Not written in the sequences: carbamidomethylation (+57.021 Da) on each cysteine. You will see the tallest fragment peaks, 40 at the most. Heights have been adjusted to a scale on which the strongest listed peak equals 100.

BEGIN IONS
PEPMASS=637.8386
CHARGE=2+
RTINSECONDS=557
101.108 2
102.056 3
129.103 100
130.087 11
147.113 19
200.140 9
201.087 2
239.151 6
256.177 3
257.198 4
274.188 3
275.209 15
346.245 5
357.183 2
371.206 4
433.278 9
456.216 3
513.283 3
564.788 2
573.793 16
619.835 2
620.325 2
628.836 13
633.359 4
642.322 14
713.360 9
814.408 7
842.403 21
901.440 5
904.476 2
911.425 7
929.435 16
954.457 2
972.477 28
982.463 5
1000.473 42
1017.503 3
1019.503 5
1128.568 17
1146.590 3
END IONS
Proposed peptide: VRDAAEAESAKK (0.99)
Modified residues: none
Mass error: +0.0 ppm
Explained intensity: 93%
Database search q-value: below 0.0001
Precursor neutral mass: 1273.663 Da
Order not shown by the fragments: V1-R2
Marked peaks: [(147.11, "y1+"), (275.21, "y2+"), (346.25, "y3+"), (433.28, "y4+"), (633.36, "y6+"), (904.48, "y9+"), (1019.50, "y10+"), (256.18, "b2+"), (371.21, "b3+"), (513.28, "b5+"), (642.32, "b6+"), (713.36, "b7+"), (357.18, "b7++"), (842.40, "b8+"), (929.44, "b9+"), (1000.47, "b10+"), (1128.57, "b11+"), (564.79, "b11++"), (129.10, "y1-H2O+"), (130.09, "y1-NH3+"), (257.20, "y2-H2O+"), (239.15, "b2-NH3+"), (911.43, "b9-H2O+"), (456.22, "b9-H2O++"), (982.46, "b10-H2O+"), (814.41, "a8+"), (901.44, "a9+"), (972.48, "a10+"), (628.84, "parent-H2O++"), (200.14, "int AK"), (201.09, "int AE"), (101.11, "imm. K"), (102.06, "imm. E")]

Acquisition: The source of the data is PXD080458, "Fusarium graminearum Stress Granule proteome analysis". The sample was obtained from Fusarium graminearum. Sample details: extract: stress granule-enriched fraction. The proteins were cleaved with trypsin. Mass spectrometer used: Q Exactive.